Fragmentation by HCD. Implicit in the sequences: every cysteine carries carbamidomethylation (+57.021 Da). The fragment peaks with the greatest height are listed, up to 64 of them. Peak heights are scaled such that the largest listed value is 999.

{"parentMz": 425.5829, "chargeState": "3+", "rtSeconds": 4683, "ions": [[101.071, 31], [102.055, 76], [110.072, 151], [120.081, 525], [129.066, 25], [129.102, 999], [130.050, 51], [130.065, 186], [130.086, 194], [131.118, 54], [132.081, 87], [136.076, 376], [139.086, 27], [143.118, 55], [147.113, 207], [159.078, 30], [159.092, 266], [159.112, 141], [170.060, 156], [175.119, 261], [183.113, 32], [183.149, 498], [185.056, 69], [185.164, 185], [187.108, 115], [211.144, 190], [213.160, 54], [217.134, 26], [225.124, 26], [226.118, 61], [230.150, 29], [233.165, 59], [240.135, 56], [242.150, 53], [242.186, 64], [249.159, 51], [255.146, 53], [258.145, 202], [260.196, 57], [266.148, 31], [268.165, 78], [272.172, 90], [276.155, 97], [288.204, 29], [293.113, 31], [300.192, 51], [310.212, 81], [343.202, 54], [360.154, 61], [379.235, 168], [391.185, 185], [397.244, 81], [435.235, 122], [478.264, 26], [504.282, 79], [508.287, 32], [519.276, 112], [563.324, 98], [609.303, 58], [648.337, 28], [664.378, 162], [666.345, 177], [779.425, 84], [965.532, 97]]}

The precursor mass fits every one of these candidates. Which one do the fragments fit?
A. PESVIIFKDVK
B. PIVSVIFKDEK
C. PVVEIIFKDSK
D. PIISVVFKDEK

Answer: B (PIVSVIFKDEK).

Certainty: 0.99
Peak annotations:
y1: 147.113
y2: 276.155
y3: 391.185
y4: 519.276
y5: 666.345
y6: 779.425
y8: 965.532
b2: 211.144
b3: 310.212
b4: 397.244
y1-H2O: 129.102
y1-NH3: 130.086
y2-H2O: 258.145
y5-H2O: 648.337
b4-H2O: 379.235
a2: 183.149
internal-IVS: 300.192
internal-IFKD: 504.282
immonium E: 102.055
immonium F: 120.081